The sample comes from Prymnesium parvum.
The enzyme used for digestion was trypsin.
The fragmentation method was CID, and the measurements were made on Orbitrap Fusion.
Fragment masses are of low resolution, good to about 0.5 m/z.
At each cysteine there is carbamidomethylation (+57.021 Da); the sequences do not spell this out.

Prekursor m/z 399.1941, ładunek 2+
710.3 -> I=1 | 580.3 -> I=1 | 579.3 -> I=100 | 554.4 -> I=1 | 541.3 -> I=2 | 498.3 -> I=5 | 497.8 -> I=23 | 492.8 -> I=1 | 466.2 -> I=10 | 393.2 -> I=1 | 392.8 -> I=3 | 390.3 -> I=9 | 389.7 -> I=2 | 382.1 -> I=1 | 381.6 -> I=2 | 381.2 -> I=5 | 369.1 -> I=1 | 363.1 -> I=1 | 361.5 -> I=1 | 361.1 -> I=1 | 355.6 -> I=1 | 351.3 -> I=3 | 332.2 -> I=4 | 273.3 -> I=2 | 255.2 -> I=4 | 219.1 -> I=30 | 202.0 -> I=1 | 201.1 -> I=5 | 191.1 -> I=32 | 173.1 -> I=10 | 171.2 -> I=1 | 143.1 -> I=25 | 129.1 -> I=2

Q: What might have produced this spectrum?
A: AM[+15.9949]LDGFK (probable)

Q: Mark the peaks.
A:
| m/z | ion |
|---|---|
| 351.3 | y3 |
| 466.2 | y4 |
| 579.3 | y5 |
| 219.1 | b2 |
| 332.2 | b3 |
| 129.1 | y1-H2O |
| 201.1 | b2-H2O |
| 191.1 | a2 |
| 390.3 | prec-H2O^2 |
| 580.3 | y5+i |

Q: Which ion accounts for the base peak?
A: The identity of the m/z 579.3 peak is y5: the last 5 residues (LDGFK), charge 1+.

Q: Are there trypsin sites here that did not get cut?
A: The peptide contains none.